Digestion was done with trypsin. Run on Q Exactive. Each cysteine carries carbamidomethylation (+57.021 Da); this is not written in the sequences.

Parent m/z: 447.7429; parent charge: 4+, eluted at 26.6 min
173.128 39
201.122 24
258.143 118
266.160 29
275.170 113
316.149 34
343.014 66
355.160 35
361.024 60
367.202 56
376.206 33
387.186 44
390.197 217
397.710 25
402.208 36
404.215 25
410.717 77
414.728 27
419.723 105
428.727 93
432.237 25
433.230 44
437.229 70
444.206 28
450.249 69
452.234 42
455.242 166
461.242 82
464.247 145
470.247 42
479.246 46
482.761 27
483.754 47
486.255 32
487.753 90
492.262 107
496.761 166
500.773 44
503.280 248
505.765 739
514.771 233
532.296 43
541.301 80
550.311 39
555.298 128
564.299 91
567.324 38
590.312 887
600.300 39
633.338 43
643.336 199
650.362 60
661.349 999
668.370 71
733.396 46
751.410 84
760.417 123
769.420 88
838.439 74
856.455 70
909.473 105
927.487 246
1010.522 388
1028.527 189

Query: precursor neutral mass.
The neutral mass is 1786.942 Da, from (m/z − 1.00728) × 4.

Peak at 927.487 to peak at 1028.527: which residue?
Here the gap is 101.040, a match for threonine (T) with its residue mass of 101.048.

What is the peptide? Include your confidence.
1) HKITSTTSATVASLDQK: 99%

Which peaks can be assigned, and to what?
661.349 [y6+], 590.312 [y5+], 505.765 [b10-H2O++], 1010.522 [b10-H2O+], 503.280 [y4+], 927.487 [b9+], 514.771 [b10++], 390.197 [y3+], 643.336 [b13++], 1028.527 [b10+], 455.242 [b9-H2O++], 464.247 [b9++], 555.298 [b11-H2O++], 760.417 [y7+], 258.143 [y2-NH3+], 275.170 [y2+], 419.723 [b8-H2O++], 909.473 [b9-H2O+], 428.727 [b8++], 564.299 [b11++], 769.420 [b7+], 751.410 [b7-H2O+], 838.439 [b8-H2O+], 668.370 [b6+], 856.455 [b8+], 650.362 [b6-H2O+], 387.186 [internal-ASLD], 173.128 [internal-TV-CO], 567.324 [b5+], 316.149 [internal-SLD], 376.206 [b7-H2O++], 486.255 [y4-NH3+], 266.160 [b2+], 444.206 [internal-SLDQ], 201.122 [internal-TV]

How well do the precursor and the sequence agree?
Using the theoretical m/z of 447.7429, one obtains an error of 0.0 ppm.

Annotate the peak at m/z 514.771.
The signal at m/z 514.771 corresponds to b10++, namely the first 10 residues (HKITSTTSAT), charge 2+.

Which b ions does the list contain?
b2, b5, b6, b7, b8, b9, b10, b11 and b13.

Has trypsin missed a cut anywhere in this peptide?
Yes; the enzyme missed 1, after K2.